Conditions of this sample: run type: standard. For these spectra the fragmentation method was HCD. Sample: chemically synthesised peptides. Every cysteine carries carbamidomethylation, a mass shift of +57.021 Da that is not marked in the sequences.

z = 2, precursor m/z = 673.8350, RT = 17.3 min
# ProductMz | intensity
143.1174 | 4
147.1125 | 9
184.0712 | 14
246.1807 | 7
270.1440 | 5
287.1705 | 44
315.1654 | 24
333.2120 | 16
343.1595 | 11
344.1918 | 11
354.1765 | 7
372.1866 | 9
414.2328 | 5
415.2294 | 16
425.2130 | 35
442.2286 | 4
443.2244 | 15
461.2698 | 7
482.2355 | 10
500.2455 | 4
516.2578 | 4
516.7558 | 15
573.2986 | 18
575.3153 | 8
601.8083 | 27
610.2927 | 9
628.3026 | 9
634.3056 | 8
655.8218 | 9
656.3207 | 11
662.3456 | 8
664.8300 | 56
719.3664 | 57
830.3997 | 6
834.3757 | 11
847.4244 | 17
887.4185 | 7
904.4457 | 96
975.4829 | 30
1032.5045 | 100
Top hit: GSGLGAGQGSNGASVK
Probability: 0.99
Modifications: none
Molecular formula: C53H91N19O22
Theoretical neutral mass: 1345.6586 Da
Intensity explained: 90%
Observed mass: 1345.655 Da
Order not shown by the fragments: G1-S2, G12-A13
Peak annotations: [(147.1125, "y1"), (184.0712, "b3-H2O"), (246.1807, "y2"), (287.1705, "a4"), (315.1654, "b4"), (333.2120, "y3"), (344.1918, "a5"), (354.1765, "b5-H2O"), (372.1866, "b5"), (415.2294, "a6"), (425.2130, "b6-H2O"), (443.2244, "b6"), (461.2698, "y5"), (482.2355, "b7-H2O"), (500.2455, "b7"), (516.7558, "y12(2+)"), (573.2986, "y13(2+)"), (575.3153, "y6"), (601.8083, "y14(2+)"), (610.2927, "b8-H2O"), (628.3026, "b8"), (662.3456, "y7"), (664.8300, "precursor-H2O(2+)"), (719.3664, "y8"), (830.3997, "y9-NH3"), (847.4244, "y9"), (887.4185, "y10-NH3"), (904.4457, "y10"), (975.4829, "y11"), (1032.5045, "y12")]